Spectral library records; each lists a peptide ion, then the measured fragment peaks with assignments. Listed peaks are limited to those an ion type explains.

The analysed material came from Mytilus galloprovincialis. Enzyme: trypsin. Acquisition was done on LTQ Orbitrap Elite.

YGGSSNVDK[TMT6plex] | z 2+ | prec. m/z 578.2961
136.075 999 immonium Y
145.061 49 int. GS
147.076 25 int. SS-CO
157.061 80 int. SS-H2O
175.071 32 int. SS
193.097 122 a2
202.082 165 int. SN
221.092 414 b2
230.170 431 cleaved tag
271.104 78 int. SSN-H2O
278.113 223 b3
289.115 31 int. SSN
337.151 32 a4
347.135 46 b4-H2O
365.146 23 b4
376.275 730 y1
434.167 27 b5-H2O
473.292 26 y2-H2O
491.303 956 y2
590.371 384 y3
687.389 58 y4-NH3
704.413 219 y4
791.448 132 y5
878.484 43 y6
992.523 43 y8
Confidence: 99%

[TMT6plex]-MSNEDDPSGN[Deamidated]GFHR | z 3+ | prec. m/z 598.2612
102.054 188 immonium E
110.071 296 immonium H
158.092 115 y1-NH3
175.118 555 y1
185.091 114 int. PS
230.169 802 cleaved tag
295.150 191 y2-NH3
312.177 155 y2
333.215 190 a1
361.209 552 b1
420.246 86 a2
448.241 428 b2
459.243 59 y3
499.239 183 y4-NH3
516.265 999 y4
534.287 203 a3
544.271 80 b3-H2O
562.284 672 b3
614.265 118 y5-NH3
631.292 319 y5
663.331 224 a4
671.286 58 y6-NH3
674.300 63 b4-NH3
688.314 492 y6
691.326 242 b4
757.333 104 y7-H2O
775.345 955 y7
789.321 78 b5-NH3
806.352 430 b5
872.397 367 y8
903.361 137 b6-H2O
921.380 641 b6
Confidence: 99%

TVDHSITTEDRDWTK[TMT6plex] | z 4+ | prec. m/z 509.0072
110.071 615 immonium H
173.128 999 a2
201.123 113 b2
230.169 337 cleaved tag
322.113 189 int. DHS-H2O
340.124 254 int. DHS
352.160 95 int. VDH
376.274 415 y1
425.213 171 a4
435.197 75 b4-H2O
439.192 50 int. VDHS
453.208 125 b4
477.321 292 y2
522.229 160 b5-H2O
540.239 195 b5
635.308 72 b6-H2O
663.401 256 y3
778.429 114 y4
934.525 191 y5
1049.552 212 y6
1178.592 207 y7
1279.643 249 y8
1380.690 324 y9
1580.803 239 y11
Confidence: 99%

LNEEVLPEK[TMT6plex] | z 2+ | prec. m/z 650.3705
102.055 55 immonium E
200.139 61 a2
211.108 107 b2-NH3
228.134 226 b2
230.170 262 cleaved tag
340.150 98 b3-NH3
342.203 29 int. EVL
355.124 40 int. NEE-H2O
357.176 150 b3
358.160 32 int. EEV
373.135 168 int. NEE
376.275 310 y1
469.191 45 b4-NH3
486.218 90 b4
505.317 114 y2
584.357 22 y3-H2O
602.370 999 y3
715.454 221 y4
814.524 32 y5
Confidence: 99%

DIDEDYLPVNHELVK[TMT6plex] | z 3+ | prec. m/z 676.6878
110.071 81 immonium H
136.076 131 immonium Y
169.133 69 int. PV-CO
197.128 57 int. PV
201.123 999 a2
211.144 19 int. LP
217.082 113 int. DE-CO
224.115 29 int. NH-CO
227.066 24 int. DE-H2O
229.118 120 b2
230.170 83 cleaved tag
239.114 15 int. HE-CO
245.077 217 int. DE
251.102 132 int. DY-CO
252.109 67 int. NH
267.108 38 int. HE
279.097 45 int. DY
311.171 92 int. PVN
342.093 52 int. DED-H2O
344.145 40 b3
360.103 286 int. DED
376.276 226 y1
380.191 17 int. HEL
381.151 43 int. NHE
427.768 22 y5++
448.231 21 int. PVNH
475.344 180 y2
480.217 20 int. VNHE
494.238 20 int. NHEL
523.164 13 int. DEDY
577.272 81 int. PVNHE
588.428 242 y3
690.356 53 int. PVNHEL
699.461 32 y4-H2O
717.470 225 y4
854.528 108 y5
968.572 78 y6
1164.689 121 y8
Confidence: 99%